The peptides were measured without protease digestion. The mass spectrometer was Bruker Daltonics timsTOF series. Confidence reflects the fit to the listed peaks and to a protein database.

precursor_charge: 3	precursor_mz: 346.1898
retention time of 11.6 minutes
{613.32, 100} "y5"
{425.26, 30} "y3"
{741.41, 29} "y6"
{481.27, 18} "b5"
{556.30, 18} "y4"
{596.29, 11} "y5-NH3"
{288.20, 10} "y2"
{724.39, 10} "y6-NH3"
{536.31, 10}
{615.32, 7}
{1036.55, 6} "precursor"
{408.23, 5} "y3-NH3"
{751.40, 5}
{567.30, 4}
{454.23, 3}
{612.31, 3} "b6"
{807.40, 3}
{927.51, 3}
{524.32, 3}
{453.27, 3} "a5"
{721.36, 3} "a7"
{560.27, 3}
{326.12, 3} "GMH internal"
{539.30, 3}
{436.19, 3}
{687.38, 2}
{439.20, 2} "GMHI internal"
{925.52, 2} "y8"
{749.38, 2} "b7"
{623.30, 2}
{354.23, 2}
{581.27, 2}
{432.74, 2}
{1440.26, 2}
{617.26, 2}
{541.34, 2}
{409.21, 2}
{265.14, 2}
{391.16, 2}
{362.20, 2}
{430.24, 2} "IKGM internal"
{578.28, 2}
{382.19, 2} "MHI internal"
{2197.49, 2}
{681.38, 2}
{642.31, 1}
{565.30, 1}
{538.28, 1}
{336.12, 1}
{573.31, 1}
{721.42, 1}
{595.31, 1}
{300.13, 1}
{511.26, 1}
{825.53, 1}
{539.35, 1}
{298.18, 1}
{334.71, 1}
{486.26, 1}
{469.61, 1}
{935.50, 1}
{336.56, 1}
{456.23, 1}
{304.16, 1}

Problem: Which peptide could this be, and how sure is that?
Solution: [-17.0265]-QAIKGMHIR (confidence 90%)